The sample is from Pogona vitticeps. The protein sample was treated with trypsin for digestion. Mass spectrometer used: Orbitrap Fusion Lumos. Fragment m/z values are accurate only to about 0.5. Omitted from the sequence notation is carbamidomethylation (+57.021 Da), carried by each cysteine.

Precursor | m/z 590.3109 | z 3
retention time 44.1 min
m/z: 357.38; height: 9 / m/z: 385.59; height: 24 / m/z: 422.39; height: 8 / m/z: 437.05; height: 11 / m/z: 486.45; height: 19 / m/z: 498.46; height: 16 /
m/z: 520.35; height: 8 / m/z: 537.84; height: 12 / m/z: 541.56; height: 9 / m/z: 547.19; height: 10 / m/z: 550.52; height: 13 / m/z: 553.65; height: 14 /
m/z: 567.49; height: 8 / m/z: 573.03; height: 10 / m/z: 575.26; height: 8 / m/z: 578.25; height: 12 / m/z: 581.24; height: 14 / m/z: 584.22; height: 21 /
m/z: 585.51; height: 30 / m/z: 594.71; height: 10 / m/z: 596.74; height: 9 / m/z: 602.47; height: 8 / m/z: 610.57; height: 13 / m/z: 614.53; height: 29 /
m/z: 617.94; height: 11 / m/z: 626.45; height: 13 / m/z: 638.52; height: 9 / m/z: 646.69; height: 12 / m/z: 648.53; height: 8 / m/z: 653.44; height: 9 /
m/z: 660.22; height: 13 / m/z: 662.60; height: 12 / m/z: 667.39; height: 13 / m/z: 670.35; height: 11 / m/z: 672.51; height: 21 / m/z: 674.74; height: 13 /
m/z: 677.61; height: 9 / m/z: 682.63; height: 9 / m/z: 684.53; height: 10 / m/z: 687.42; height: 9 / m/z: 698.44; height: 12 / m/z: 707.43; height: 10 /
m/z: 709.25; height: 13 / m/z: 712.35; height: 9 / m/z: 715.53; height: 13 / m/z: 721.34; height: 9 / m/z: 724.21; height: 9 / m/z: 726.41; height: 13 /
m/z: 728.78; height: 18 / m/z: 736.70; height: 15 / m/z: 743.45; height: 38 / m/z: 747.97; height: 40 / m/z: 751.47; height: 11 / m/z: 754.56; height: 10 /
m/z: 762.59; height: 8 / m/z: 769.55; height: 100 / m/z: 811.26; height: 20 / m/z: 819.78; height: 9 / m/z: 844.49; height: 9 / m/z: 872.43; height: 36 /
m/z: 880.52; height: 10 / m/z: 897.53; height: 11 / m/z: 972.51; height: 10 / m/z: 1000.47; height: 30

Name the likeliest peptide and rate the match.
  RSLEQEEQPSSPLIR: 99%

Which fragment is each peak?
769.55	y_7
743.45	b_6
872.43	b_7
585.51	y_5
1000.47	b_8
385.59	y_7++
672.51	y_6
486.45	b_4
498.46	y_4
726.41	b_6-NH3
897.53	y_8
437.05	b_7++
357.38	b_3
567.49	y_5-H2O

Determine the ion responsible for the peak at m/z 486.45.
The ion b_4 accounts for m/z 486.45: the first 4 residues (RSLE), charge 1+.

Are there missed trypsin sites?
1, C-terminal to R1.

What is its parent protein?
Sterile alpha motif domain-containing protein 14 isoform X1 (SAMD14, A0A6J0TN87), residues 113 to 127.